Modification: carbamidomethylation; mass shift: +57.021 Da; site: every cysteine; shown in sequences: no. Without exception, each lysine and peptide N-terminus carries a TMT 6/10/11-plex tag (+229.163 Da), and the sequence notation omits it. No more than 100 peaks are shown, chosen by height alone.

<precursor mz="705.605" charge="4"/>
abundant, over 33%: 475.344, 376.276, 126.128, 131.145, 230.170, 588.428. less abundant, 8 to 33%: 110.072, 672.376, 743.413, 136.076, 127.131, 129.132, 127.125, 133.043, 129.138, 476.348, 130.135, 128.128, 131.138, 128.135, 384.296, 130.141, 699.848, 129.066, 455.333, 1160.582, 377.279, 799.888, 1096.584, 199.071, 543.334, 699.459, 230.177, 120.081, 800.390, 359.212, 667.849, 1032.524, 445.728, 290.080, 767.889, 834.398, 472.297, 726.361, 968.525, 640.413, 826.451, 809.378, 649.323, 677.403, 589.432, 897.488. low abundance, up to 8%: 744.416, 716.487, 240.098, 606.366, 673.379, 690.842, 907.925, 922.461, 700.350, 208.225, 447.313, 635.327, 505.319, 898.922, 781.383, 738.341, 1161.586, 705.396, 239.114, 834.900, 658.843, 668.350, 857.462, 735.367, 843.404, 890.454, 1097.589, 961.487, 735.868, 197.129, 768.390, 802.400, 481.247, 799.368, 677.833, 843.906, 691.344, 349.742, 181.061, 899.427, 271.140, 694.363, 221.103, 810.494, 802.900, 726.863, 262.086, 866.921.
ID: ELAEAM[Oxidation]AAQHTAESECEQLVK
Match confidence: confident, 99%
Runners-up: none
Theoretical neutral mass: 2818.3883 Da
Intensity explained: 78%
Backbone bonds with an ion: 19 of 20
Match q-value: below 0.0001
Protein: Nuclear mitotic apparatus protein 1 (NUMA1, Q14980)
Location: 788-808
Species: Homo sapiens
Matched peaks: Imm-H at 110.072 | tag reporter at 126.128 | tag reporter at 127.125 | tag reporter at 127.131 | tag reporter at 128.128 | tag reporter at 128.135 | tag reporter at 129.132 | tag reporter at 129.138 | tag reporter at 130.135 | tag reporter at 130.141 | tag reporter at 131.138 | tag reporter at 131.145 | Imm-C(cam) at 133.043 | int(HT-H2O) at 221.103 | intact tag at 230.170 | int(HT) at 239.114 | int(EC-CO) at 262.086 | int(AAQ) at 271.140 | int(EC) at 290.080 | b1 at 359.212 | y1 at 376.276 | y1 iso1 at 377.279 | b2 at 472.297 | y2 at 475.344 | y2 iso1 at 476.348 | b3 at 543.334 | y3 at 588.428 | y3 iso1 at 589.432 | b10^2 at 649.323 | b4 at 672.376 | b4 iso1 at 673.379 | b11-H2O^2 at 690.842 | b11-H2O^2 iso1 at 691.344 | y4-NH3 at 699.459 | b11^2 at 699.848 | b11^2 iso1 at 700.350 | y4 at 716.487 | b12-H2O^2 at 726.361 | b12-H2O^2 iso1 at 726.863 | b12^2 at 735.367 | b12^2 iso1 at 735.868 | b5 at 743.413 | b5 iso1 at 744.416 | b13^2 at 799.888 | b13^2 iso1 at 800.390 | b6-CH4SO at 826.451 | b14-H2O^2 at 834.398 | b14-H2O^2 iso1 at 834.900 | b14^2 at 843.404 | b14^2 iso1 at 843.906 | b6 at 890.454 | b7-CH4SO at 897.488 | b15-H2O^2 at 898.922 | b15-H2O^2 iso1 at 899.427 | b15^2 at 907.925 | b7 at 961.487 | b8-CH4SO at 968.525 | b8 at 1032.524 | b9-CH4SO at 1096.584 | b9-CH4SO iso1 at 1097.589 | b9 at 1160.582 | b9 iso1 at 1161.586

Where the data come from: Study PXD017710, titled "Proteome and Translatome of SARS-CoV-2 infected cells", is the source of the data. The biological material was derived from Homo sapiens. Experimental condition: run type: fraction series; material: cells; fraction: 2. Protease: trypsin. How were the spectra acquired? On Q Exactive HF, using HCD.